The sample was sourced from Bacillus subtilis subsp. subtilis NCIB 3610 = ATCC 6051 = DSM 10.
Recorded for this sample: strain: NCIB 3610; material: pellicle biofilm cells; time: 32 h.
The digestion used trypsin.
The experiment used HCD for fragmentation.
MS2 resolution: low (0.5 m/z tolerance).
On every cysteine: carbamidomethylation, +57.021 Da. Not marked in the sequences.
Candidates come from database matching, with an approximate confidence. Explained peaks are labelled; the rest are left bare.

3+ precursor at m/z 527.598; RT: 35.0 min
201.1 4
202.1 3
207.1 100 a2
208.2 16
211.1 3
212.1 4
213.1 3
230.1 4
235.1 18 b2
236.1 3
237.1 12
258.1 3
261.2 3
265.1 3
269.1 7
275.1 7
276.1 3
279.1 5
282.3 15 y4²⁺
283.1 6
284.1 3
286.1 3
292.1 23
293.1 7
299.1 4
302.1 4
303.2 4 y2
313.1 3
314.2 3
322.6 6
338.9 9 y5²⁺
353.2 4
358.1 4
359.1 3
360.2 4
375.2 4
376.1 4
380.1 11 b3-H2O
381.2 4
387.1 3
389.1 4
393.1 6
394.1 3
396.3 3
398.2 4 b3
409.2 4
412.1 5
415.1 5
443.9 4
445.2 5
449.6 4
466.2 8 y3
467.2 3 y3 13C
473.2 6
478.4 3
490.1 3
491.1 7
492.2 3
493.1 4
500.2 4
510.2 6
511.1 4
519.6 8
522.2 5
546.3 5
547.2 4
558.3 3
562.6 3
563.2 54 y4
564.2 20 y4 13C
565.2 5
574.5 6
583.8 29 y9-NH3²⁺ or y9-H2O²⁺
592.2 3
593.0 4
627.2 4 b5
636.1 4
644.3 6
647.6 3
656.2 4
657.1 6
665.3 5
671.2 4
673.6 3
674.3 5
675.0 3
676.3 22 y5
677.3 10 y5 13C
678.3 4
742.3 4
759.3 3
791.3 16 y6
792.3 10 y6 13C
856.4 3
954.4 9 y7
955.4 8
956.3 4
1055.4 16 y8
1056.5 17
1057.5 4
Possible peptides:
* SFYQTYDIPYKR (0.99)
Modified residues: none
Elemental formula: C75H105N17O21
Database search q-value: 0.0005
From protein: Uncharacterized ATPase YjoB (yjoB, O34703)
Position in protein: 210-221
Species: Bacillus subtilis
Order taken from the database: S1-F2, K11-R12